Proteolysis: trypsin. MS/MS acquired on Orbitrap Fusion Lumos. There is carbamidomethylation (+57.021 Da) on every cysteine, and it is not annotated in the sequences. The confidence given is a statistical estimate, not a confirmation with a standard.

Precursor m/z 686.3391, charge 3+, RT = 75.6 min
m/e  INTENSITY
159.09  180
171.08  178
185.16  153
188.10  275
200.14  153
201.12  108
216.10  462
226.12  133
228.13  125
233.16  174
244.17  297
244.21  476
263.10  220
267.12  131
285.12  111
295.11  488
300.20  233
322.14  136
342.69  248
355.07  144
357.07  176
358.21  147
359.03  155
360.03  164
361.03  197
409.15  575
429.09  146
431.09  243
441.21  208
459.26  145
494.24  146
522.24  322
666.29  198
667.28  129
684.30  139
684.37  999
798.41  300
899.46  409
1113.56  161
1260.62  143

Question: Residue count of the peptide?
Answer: The peptide has 18 residues.

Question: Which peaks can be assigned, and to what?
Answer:
y2	244.17
y3	358.21
y4	459.26
y6	684.37
y6^2	342.69
y7	798.41
y8	899.46
y10	1113.56
y11	1260.62
b2	216.10
b6	684.30
b3-H2O	285.12
b6-H2O	666.29
b6-NH3	667.28
a2	188.10
internal VT	201.12
internal PQ	226.12
internal FD	263.10
internal SYA	322.14
internal TNPQ	441.21

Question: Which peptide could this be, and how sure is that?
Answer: NTSYAFIFDVTNPQTNPK (confidence 99%)

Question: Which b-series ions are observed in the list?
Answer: b2 and b6.

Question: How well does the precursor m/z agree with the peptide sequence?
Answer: m/z calculated: 686.3373. Resulting error: +2.6 ppm.

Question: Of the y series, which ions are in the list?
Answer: y2, y3, y4, y6, y7, y8, y10 and y11.

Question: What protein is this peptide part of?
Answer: Protein transport protein SEC23 (EHI_008730, A0A8U0WPW4), residues 414 to 431.